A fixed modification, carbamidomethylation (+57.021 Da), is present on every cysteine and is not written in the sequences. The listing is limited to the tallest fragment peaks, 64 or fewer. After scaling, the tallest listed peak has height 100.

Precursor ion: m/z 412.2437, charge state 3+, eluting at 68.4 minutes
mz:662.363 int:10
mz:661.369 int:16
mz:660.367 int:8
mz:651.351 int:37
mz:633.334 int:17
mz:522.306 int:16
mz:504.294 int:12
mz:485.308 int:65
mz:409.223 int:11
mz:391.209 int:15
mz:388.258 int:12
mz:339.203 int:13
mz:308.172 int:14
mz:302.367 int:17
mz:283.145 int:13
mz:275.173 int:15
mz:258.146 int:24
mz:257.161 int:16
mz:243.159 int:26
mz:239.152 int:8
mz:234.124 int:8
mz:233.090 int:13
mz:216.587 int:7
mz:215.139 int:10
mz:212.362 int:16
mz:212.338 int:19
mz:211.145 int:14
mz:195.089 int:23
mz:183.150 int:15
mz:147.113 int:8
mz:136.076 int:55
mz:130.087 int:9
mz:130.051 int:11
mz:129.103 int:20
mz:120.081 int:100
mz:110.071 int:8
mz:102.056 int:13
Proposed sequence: GHLTLEVPLQK [very strong]
PTMs: none; Elemental formula: C56H95N15O16; Calculated monoisotopic mass: 1233.7081 Da; From protein: Mitochondrial metal transporter 1 (MMT1, Q03218); Residues: 432-442; Residues the ladder does not order: G1-H2
Assigned peaks: [(102.056, "immonium E"), (110.071, "immonium H"), (129.103, "y1-H2O"), (130.087, "y1-NH3"), (147.113, "y1"), (183.150, "internal PL-CO"), (195.089, "b2"), (211.145, "internal PL"), (215.139, "internal LT"), (243.159, "y4^2+"), (257.161, "y2-H2O"), (258.146, "y2-NH3"), (275.173, "y2"), (308.172, "b3"), (339.203, "internal PLQ"), (388.258, "y3"), (391.209, "b4-H2O"), (409.223, "b4"), (485.308, "y4"), (504.294, "b5-H2O"), (522.306, "b5"), (633.334, "b6-H2O"), (651.351, "b6")]

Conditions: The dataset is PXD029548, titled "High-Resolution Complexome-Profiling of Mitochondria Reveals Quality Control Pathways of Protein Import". Origin (species): Saccharomyces cerevisiae. Sample conditions: material: isolated mitochondria; extract: digitonin-solubilised protein complexes, blue native gel slice; fraction: gel slice 113. Proteolytic enzyme: trypsin. Note that the instrument was Orbitrap Exploris 480.